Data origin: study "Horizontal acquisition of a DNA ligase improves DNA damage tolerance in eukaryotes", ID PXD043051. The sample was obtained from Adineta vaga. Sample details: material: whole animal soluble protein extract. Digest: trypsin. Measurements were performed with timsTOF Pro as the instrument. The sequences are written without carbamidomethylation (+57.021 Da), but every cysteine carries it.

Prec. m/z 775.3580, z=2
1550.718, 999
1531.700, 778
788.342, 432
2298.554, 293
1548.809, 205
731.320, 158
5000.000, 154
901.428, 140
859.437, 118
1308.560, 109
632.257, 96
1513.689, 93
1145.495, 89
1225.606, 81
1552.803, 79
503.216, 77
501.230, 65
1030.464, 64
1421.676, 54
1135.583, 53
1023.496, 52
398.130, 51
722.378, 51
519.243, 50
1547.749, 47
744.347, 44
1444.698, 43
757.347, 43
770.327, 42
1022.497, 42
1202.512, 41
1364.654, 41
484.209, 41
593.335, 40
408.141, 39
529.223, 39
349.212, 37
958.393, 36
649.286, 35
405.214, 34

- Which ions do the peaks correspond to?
  731.320 [y6] | 788.342 [y7 +G] | 901.428 [y8 +L] | 1145.495 [y10 +DE] | 1308.560 [y11 +Y] | 405.214 [b3 +QLY] | 649.286 [b5 +DE] | 770.327 [y7-H2O] | 503.216 [b4-NH3] | 632.257 [b5-NH3] | 408.141 [internal YDE]

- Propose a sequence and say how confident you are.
  QLYDELGPNEEDK
Certainty: 99%
Further peaks fit a co-eluting peptide: EGNDLYHEMITTK (2+), giving 529.223 [b5] | 593.335 [y5] | 722.378 [y6] | 859.437 [y7] | 958.393 [b8] | 1022.497 [y8] | 1135.583 [y9] | 1202.512 [b10] | 1364.654 [y11] | 1421.676 [y12]